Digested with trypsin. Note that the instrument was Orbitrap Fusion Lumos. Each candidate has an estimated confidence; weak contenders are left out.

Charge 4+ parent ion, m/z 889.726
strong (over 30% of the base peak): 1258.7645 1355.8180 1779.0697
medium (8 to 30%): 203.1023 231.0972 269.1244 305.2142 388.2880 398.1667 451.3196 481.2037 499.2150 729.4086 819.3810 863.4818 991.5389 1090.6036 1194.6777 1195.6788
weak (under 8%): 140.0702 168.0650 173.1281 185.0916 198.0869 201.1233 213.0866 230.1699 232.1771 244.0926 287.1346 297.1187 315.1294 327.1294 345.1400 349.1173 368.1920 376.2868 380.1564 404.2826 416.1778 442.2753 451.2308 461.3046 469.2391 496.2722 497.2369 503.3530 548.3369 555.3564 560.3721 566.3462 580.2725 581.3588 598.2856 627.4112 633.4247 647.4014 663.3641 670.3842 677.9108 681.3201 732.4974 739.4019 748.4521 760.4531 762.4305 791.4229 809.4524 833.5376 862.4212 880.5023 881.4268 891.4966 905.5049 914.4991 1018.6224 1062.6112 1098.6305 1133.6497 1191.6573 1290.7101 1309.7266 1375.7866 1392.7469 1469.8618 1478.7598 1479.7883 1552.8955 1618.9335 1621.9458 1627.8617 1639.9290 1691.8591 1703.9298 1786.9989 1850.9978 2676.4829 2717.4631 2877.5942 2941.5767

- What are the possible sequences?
  1. TEGGATVTVK[+304.2071]DDQVFSM[+15.9949]NPPK[+304.2071]YDK[+304.2071]	confident, 99%

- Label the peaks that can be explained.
  451.3196 (y1); 566.3462 (y2); 729.4086 (y3); 581.3588 (y4(2+)); 1258.7645 (y5); 1355.8180 (y6); 1469.8618 (y7); 1703.9298 (y9); 1850.9978 (y10); 231.0972 (b2); 345.1400 (b4); 416.1778 (b5); 1478.7598 (b12); 548.3369 (y2-18); 1552.8955 (y8-64); 1639.9290 (y9-64); 1786.9989 (y10-64); 2676.4829 (y15-64); 213.0866 (b2-18); 327.1294 (b4-18); 398.1667 (b5-18); 499.2150 (b6-18); 598.2856 (b7-18); 203.1023 (a2); 244.0926 (int. EGG); 287.1346 (int. GGAT); 315.1294 (int. EGGA); 349.1173 (int. SM[+15.9949]N); 627.4112 (int. PPK[+304.2071]); 633.4247 (int. TVK[+304.2071]); 647.4014 (int. VK[+304.2071]D); 663.3641 (int. K[+304.2071]DD); 732.4974 (int. VTVK[+304.2071]); 748.4521 (int. TVK[+304.2071]D); 762.4305 (int. VK[+304.2071]DD); 791.4229 (int. K[+304.2071]DDQ); 905.5049 (int. PPK[+304.2071]YD); 305.2142 (whole tag)

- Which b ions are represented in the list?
  b2, b4, b5 and b12.

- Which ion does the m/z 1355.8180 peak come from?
  It is y6 at m/z 1355.8180: the last 6 residues (PPKYDK), charge 1+.

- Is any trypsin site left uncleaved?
  2 left uncut: after K10 and K21.

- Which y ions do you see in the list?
  y1, y2, y3, y4, y5, y6, y7, y9 and y10.